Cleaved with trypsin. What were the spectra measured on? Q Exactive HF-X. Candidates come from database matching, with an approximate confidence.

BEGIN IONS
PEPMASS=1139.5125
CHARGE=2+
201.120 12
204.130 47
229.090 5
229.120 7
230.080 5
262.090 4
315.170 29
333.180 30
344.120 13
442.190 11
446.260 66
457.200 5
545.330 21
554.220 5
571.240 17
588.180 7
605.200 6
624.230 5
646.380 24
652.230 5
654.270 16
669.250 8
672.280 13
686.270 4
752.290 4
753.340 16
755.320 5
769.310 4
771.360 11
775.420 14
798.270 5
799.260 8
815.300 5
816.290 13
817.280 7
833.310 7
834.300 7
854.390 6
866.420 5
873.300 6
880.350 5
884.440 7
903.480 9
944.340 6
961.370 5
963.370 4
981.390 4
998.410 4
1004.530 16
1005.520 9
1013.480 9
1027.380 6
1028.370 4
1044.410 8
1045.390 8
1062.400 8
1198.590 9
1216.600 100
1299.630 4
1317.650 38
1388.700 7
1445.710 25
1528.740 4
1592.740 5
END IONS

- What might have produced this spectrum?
  DLGGNDNM(ox)GATPDTQETVLEGK [0.99]

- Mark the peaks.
  201.120 [a2] | 229.120 [b2] | 315.170 [y3-18] | 333.180 [y3] | 344.120 [int NDN] | 442.190 [int PDTQ] | 446.260 [y4] | 457.200 [b5] | 545.330 [y5] | 554.220 [b6-18] | 571.240 [int PDTQE] | 646.380 [y6] | 669.250 [b7-17] | 672.280 [int PDTQET] | 686.270 [b7] | 769.310 [b8-64] | 775.420 [y7] | 815.300 [b8-18] | 816.290 [b8-17] | 833.310 [b8] | 873.300 [b9-17] | 903.480 [y8] | 944.340 [b10-17] | 961.370 [b10] | 1004.530 [y9] | 1044.410 [b11-18] | 1045.390 [b11-17] | 1062.400 [b11] | 1198.590 [y11-18] | 1216.600 [y11] | 1299.630 [y12-18] | 1317.650 [y12] | 1388.700 [y13] | 1445.710 [y14] | 1528.740 [y15-64] | 1592.740 [y15]

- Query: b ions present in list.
  b2, b5, b7, b8, b10 and b11.

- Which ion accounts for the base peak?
  The ion y11 gives the peak at m/z 1216.600; it corresponds to the last 11 residues (PDTQETVLEGK), charge 1+.